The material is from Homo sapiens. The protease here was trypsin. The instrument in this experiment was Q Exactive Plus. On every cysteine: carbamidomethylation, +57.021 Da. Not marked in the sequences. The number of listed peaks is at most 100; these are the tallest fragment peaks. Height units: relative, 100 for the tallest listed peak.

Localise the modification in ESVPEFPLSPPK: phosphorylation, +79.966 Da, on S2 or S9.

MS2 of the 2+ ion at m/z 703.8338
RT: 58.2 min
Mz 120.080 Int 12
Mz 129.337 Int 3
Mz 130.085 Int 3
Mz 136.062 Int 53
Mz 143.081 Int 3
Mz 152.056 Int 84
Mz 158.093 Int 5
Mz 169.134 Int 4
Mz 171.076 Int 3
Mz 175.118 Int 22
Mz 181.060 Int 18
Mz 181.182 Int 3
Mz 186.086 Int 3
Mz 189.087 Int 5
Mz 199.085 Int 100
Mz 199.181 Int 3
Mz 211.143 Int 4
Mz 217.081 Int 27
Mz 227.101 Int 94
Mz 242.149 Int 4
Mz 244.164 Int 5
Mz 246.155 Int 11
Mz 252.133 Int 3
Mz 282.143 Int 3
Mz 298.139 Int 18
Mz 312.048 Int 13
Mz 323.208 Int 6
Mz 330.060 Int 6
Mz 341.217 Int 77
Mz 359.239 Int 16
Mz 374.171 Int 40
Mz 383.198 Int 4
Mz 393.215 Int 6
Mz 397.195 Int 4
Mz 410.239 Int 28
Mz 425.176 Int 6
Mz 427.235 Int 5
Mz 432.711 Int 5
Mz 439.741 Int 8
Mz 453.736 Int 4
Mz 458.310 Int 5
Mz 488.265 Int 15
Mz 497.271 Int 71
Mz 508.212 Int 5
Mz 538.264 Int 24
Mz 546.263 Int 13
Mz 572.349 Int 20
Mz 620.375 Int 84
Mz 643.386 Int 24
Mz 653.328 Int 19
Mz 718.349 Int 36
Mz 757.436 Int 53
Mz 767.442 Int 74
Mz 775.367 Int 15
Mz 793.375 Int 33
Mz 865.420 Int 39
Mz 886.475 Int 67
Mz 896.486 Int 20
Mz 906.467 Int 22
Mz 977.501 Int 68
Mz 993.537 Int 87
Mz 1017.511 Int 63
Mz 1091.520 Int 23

Localized to S9: ESVPEFPLS[Phospho]PPK. The evidence from b2 at 217.081, y6 at 718.349 and y7 at 865.420 fits S9 and not S2.

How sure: secure
Fragment annotation:
244.164 y2
341.217 y3
508.212 y4
718.349 y6
865.420 y7
1091.520 y9
546.263 y9++
217.081 b2
130.085 y1-NH3
323.208 y3-H2O
410.239 y4-H3PO4
620.375 y6-H3PO4
767.442 y7-H3PO4
896.486 y8-H3PO4
993.537 y9-H3PO4
497.271 y9-H3PO4++
298.139 b3-H2O
189.087 a2
374.171 int PEF
120.080 imm. F